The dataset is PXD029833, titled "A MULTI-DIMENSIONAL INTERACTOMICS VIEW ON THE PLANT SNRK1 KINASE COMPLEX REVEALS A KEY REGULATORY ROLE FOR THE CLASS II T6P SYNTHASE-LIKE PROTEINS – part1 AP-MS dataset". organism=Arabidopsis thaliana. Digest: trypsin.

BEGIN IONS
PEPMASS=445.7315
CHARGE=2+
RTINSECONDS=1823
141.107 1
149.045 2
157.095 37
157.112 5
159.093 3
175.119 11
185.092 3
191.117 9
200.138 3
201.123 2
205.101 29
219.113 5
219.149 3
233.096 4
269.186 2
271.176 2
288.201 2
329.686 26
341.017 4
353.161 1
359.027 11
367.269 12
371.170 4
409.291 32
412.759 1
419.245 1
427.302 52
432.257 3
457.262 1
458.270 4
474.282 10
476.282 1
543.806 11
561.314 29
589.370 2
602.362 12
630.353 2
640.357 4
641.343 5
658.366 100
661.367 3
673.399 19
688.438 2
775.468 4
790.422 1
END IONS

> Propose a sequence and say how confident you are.
TMPSWIR (prob. 0.99)

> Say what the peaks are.
immonium W (159.09) | y1 (175.12) | internal PS (185.09) | a2 (205.10) | b2 (233.10) | y2-NH3 (271.18) | y2 (288.20) | y5 2+ (329.69) | internal PSW-H2O (353.16) | internal PSW (371.17) | y3 (474.28) | y4 (561.31) | y5-H2O (640.36) | y5-NH3 (641.34) | y5 (658.37)